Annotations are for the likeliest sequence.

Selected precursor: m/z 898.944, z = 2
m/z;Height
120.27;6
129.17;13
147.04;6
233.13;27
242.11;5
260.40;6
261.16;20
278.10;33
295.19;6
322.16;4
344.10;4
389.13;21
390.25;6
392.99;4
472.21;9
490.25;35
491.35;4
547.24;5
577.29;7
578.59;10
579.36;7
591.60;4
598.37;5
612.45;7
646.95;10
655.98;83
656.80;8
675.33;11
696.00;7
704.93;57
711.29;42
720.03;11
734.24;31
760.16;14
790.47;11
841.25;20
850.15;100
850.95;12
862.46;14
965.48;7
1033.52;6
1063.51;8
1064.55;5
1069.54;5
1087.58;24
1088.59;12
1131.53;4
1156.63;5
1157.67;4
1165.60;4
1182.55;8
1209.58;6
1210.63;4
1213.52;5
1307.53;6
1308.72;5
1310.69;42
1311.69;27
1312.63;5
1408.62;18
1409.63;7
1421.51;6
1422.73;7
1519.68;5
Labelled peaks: 147.04 = y(1), 278.10 = y(2), 490.25 = y(4), 734.24 = y(6), 862.46 = y(7), 1087.58 = y(9), 1408.62 = y(12), 704.93 = y(12) 2+, 261.16 = b(2), 389.13 = b(3), 1063.51 = b(9), 1307.53 = b(11), 129.17 = y(1)-H2O, 472.21 = y(4)-H2O, 1069.54 = y(9)-H2O, 1156.63 = y(10)-H3PO4, 1213.52 = y(11)-H3PO4, 1310.69 = y(12)-H3PO4, 655.98 = y(12)-H3PO4 2+, 720.03 = y(13)-H3PO4 2+, 612.45 = b(6)-H3PO4, 965.48 = b(9)-H3PO4, 1209.58 = b(11)-H3PO4, 711.29 = b(13)-H3PO4 2+, 233.13 = a(2), 850.15 = precursor-H3PO4 2+, 390.25 = b(3) 13C, 491.35 = y(4) 13C, 1064.55 = b(9) 13C, 1088.59 = y(9) 13C, 1157.67 = y(10)-H3PO4 13C, 1210.63 = b(11)-H3PO4 13C, 1308.72 = b(11) 13C, 1409.63 = y(12) 13C
Possible peptides:
* FLQPGS[+79.9663]PKKPFPDMK | 0.99
Modified residues: phosphorylation on S6 | Molecular formula: C81H126N19O23PS | Backbone bonds with an ion: 8 of 14 | Measured neutral mass: 1795.873 Da

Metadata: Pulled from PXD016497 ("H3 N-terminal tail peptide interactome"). The sample comes from Xenopus laevis. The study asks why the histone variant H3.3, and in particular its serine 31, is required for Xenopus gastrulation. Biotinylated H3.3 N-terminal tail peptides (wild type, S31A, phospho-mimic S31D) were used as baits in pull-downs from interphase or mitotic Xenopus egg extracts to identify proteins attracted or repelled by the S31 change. Experimental condition: material: egg extract; extract: biotinylated H3.3 N-terminal tail peptide pull-down, streptavidin beads. Cleavage enzyme: trypsin. MS instrument: Orbitrap Fusion | fragmentation: HCD. Fragment m/z values are accurate only to about 0.5.